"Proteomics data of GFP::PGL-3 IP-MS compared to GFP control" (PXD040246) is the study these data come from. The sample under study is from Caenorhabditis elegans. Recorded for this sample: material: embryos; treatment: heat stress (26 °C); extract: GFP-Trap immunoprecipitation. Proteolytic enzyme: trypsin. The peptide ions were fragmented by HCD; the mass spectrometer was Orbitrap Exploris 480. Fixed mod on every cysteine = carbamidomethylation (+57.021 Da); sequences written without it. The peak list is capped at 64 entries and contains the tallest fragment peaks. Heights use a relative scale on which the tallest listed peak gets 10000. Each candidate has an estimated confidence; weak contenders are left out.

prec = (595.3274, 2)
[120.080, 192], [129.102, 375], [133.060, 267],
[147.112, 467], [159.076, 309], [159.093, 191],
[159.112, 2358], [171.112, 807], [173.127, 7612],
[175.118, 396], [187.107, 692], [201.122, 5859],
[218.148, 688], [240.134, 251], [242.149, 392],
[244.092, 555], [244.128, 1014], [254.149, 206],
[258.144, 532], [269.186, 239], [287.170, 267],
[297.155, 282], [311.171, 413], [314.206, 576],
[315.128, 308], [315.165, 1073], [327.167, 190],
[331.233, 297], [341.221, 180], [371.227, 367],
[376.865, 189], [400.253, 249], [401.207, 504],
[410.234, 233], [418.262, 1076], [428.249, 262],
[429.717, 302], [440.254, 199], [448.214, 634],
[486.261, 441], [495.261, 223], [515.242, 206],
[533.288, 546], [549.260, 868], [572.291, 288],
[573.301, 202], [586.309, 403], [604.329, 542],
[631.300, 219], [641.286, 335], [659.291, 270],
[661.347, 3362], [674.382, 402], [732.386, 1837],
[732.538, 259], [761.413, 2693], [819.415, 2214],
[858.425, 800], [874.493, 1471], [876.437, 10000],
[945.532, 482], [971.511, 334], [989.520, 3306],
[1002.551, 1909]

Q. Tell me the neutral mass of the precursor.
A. Multiplying (m/z − 1.00728) by 2 gives a neutral mass of 1188.640 Da.

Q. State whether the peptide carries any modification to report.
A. The answer is no.

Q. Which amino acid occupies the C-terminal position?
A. K = lysine.

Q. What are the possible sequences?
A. SLIGSAGADSLAK
Estimated probability: 0.99
Other possibilities: none

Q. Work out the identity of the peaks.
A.
129.102,y1-H2O
147.112,y1
159.076,int SA
171.112,int IG
173.127,a2
201.122,b2
218.148,y2
240.134,int IGS-H2O
244.092,int GAD
258.144,int IGS
314.206,b3
315.128,int AGAD
331.233,y3
371.227,b4
400.253,y4-H2O
401.207,y9-H2O 2+
418.262,y4
429.717,y10-H2O 2+
440.254,b5-H2O
486.261,y11-H2O 2+
495.261,y11 2+
533.288,y5
586.309,b7
604.329,y6
661.347,y7
732.386,y8
819.415,y9
858.425,y10-H2O
876.437,y10
971.511,y11-H2O
989.520,y11

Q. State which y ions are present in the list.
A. y1, y2, y3, y4, y5, y6, y7, y8, y9, y10 and y11.